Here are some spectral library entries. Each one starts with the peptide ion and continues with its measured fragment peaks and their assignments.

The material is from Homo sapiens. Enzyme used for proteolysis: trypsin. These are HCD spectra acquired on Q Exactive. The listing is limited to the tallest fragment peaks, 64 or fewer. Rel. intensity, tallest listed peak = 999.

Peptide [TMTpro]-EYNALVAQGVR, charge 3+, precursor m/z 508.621
101.07   82 Imm-Q
102.06   35 Imm-E
110.07   94
112.09   49 Imm-R-NH3
115.09   51
116.07   50
120.08   37
136.08   491 Imm-Y
141.07   36
143.12   67 VA-CO internal
157.10   54 GV internal
157.13   45
158.09   220 y1-NH3
171.11   53 VA internal
175.12   335 y1
183.08   46
185.16   72 LV-CO internal
186.09   38 NA internal
200.10   89 AQ internal
213.16   36 LV internal
230.17   77
240.13   43
257.12   108 AQG internal
257.16   66 y2-NH3
276.16   87
278.11   96 YN internal
285.16   55 QGV internal
299.17   38 NAL internal
305.21   123 intact tag
314.18   137 y3-NH3
328.20   46
331.21   178 y3
356.19   83 VAQG internal
376.25   63
391.70   58
406.26   104 a1
425.21   39
433.27   57
434.26   769 b1
442.24   108 y4-NH3
451.32   139
459.27   220 y4
475.32   85
496.25   55
513.28   53 y5-NH3
530.30   854 y5
552.37   62
569.33   91 a2
579.31   55 b2-H2O
597.32   537 b2
604.36   331
629.37   970 y6
667.40   58
683.37   132 a3
710.36   50
711.36   999 b3
717.45   104
742.46   219 y7
754.40   185 a4
782.40   645 b4
813.49   60 y8
850.46   37
878.46   34 b5-NH3
895.48   79 b5
Reliability: 99%

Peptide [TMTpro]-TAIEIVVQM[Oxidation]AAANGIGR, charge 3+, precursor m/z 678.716
101.07   27 Imm-Q
102.06   30 Imm-E
110.07   13
120.08   37
136.08   35
155.07   13
158.09   18 y1-NH3
159.09   36
175.12   51 y1
195.08   15
215.11   18 y2-NH3
228.13   17 GIG internal
230.17   49
232.14   26 y2
232.18   13
233.18   28
243.11   17 ANG internal
259.07   16
305.21   104 intact tag
360.22   21
381.19   16
390.30   42
402.25   44 y4
404.28   28
406.26   26 b1
416.76   22
418.30   152
424.29   153
451.32   23
452.28   839
466.29   16
477.30   70 b2
503.39   18
516.29   25 y5
531.38   120
537.37   175
551.35   27
562.39   13 a3
564.38   24
565.37   999
587.33   42 y6
590.38   69 b3
621.36   13
650.46   154
652.40   19
658.36   55 y7
691.43   16 a4
718.42   19
719.43   329 b4
721.42   26
729.40   69 y8
739.43   22
768.42   14
812.44   62 y9-CH4SO
832.51   168 b5
876.44   15 y9
884.45   15
923.47   26
931.58   62 b6
936.42   29
940.50   53 y10-CH4SO
1004.49   14 y10
1030.65   13 b7
1039.56   34 y11-CH4SO
Reliability: 99%

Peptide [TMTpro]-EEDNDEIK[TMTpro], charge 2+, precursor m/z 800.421
101.07   70
110.07   199
116.07   59
120.08   78
136.08   110
138.05   96
161.79   135
167.12   72
175.12   153
179.17   154
190.05   65
195.11   72
230.08   63 DN internal
230.17   485
232.18   115
233.18   480
270.11   57
305.21   449 intact tag
321.21   62
323.22   93
374.23   61
376.25   63
388.29   109
406.26   198 a1
409.30   55
420.24   59
434.26   491 b1
450.32   73
451.32   999 y1
535.30   63 a2
563.30   201 b2
564.40   493 y2
647.16   96
675.44   106 y3-H2O
677.32   60
678.33   528 b3
693.45   521 y3
695.35   71
761.38   60
762.39   62
768.40   60
782.44   67
792.37   136 b4
808.47   144 y4
907.40   781 b5
922.51   282 y5
1008.45   155 a6
1035.43   56
1036.44   887 b6
1037.55   104 y6
1121.52   91 a7
1149.52   328 b7
1166.58   93 y7
1206.52   60
1295.62   87
1367.65   59
1370.66   73
1420.68   70
1421.68   189
1426.69   73
1427.69   76
1438.70   813
1442.71   170
1444.72   267
Reliability: 99%

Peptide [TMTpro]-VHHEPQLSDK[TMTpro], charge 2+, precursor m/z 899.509
110.07   281 Imm-H
138.05   230
144.07   102
161.80   275
175.12   312
181.10   106
186.08   153
204.09   198
208.43   89
216.52   107
226.12   103 PQ internal
230.17   515
237.13   109
247.13   138 HH-CO internal
275.13   242 HH internal
286.14   151
302.90   85
305.21   336 intact tag
336.68   132
354.72   96
362.08   111
376.29   368 a1
386.16   241 HHE-H2O internal
404.17   107 HHE internal
404.28   871 b1
409.36   201
451.32   495 y1
513.35   152 a2
517.27   153
518.88   86
519.33   121
534.66   134
541.34   641 b2
554.28   167
566.34   131 y2
566.87   92
596.89   98
602.81   228
632.29   117
634.41   90
634.80   174
647.19   172
650.41   389 a3
653.38   292 y3
678.40   418 b3
766.46   172 y4
779.45   293 a4
798.42   108
807.44   859 b4
825.28   92
897.50   99
991.57   999 y6
1107.55   111
1120.62   105 y7
1145.63   125 b7
1204.60   122
1257.68   166 y8
1293.62   102
1347.70   150 b9
1380.20   104
1394.72   100
1638.86   123
1640.88   147
1642.88   224
Reliability: 99%